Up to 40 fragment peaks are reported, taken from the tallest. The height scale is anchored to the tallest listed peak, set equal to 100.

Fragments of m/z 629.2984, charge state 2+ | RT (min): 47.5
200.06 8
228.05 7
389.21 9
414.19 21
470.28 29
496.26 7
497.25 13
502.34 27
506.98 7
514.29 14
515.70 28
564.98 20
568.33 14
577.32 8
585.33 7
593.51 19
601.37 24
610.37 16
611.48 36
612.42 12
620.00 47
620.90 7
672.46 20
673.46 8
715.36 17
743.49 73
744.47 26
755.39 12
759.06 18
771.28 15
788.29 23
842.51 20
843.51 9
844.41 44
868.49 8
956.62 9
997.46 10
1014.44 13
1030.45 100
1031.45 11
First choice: NLWENMPEPK
Chance of being right: 0.99
Alternatives: none in contention
Elemental formula: C56H84N14O17S
Calculated monoisotopic mass: 1256.5860 Da
Precursor mass error: -2.9 ppm
Order taken from the database: N1-L2, P7-E8, P9-K10
Ions assigned: y4 (470.28), y5 (601.37), y6 (715.36), y7 (844.41), y8 (1030.45), y8^2 (515.70), b2 (228.05), b3 (414.19), b6 (788.29), b8 (1014.44), y8-H2O^2 (506.98), b6-NH3 (771.28), b8-NH3 (997.46), a2 (200.06), precursor-H2O^2 (620.00), y8 M+1 (1031.45)

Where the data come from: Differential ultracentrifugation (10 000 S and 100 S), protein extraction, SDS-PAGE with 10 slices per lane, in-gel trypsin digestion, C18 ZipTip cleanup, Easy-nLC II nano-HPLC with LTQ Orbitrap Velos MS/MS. The sample: run type: fraction series; organism: Methanosaeta and Candidatus Velamenicoccus archaeovorus (enrichment culture); material: cells; medium: methanogenic medium with limonene as carbon source; fraction: gel slice 10. Protein cleavage by trypsin. Acquired on LTQ Orbitrap Velos with CID. Expect fragment mass errors of up to 0.5 m/z.